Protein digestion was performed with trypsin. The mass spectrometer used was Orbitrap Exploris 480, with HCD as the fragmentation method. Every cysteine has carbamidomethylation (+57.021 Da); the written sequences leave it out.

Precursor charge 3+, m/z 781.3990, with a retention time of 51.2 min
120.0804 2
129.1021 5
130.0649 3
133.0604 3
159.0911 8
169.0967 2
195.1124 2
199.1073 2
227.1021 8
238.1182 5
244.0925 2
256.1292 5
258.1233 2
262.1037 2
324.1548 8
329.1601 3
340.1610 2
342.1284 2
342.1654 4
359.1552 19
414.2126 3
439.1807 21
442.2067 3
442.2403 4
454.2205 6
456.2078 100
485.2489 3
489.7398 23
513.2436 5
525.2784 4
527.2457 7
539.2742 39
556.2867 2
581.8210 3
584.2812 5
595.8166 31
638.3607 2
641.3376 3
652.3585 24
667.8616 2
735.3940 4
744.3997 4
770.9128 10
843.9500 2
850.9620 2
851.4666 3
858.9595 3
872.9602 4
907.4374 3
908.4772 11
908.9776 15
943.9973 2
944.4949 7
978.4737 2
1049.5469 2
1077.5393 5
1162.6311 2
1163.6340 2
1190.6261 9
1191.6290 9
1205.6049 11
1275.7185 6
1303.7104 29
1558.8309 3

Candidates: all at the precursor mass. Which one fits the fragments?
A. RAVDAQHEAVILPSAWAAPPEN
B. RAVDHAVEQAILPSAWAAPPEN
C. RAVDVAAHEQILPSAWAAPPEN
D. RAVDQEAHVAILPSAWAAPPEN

Pick A, RAVDAQHEAVILPSAWAAPPEN.

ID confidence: firm, 99%
Fragment ions:
- y1, 133.0604
- immonium W, 159.0911
- internal AP, 169.0967
- internal PP, 195.1124
- internal PE-CO, 199.1073
- internal PE, 227.1021
- internal PSA-H2O, 238.1182
- y2-H2O, 244.0925
- internal PSA, 256.1292
- internal AW, 258.1233
- y2, 262.1037
- internal PPE, 324.1548
- internal AWA, 329.1601
- y3-NH3, 342.1284
- y3, 359.1552
- y4-NH3, 439.1807
- internal PSAW, 442.2067
- b4, 442.2403
- b8(2+), 454.2205
- y4, 456.2078
- b9(2+), 489.7398
- internal PSAWA, 513.2436
- y5, 527.2457
- b10(2+), 539.2742
- internal PSAWAA, 584.2812
- b11(2+), 595.8166
- b6, 641.3376
- b12(2+), 652.3585
- b14-H2O(2+), 735.3940
- b14(2+), 744.3997
- b15-H2O(2+), 770.9128
- b16(2+), 872.9602
- b8, 907.4374
- b17(2+), 908.4772
- b17(2+) isotope, 908.9776
- b18(2+), 943.9973
- b9, 978.4737
- a10, 1049.5469
- b10, 1077.5393
- a11, 1162.6311
- a11 isotope, 1163.6340
- b11, 1190.6261
- b11 isotope, 1191.6290
- a12, 1275.7185
- b12, 1303.7104
- b15, 1558.8309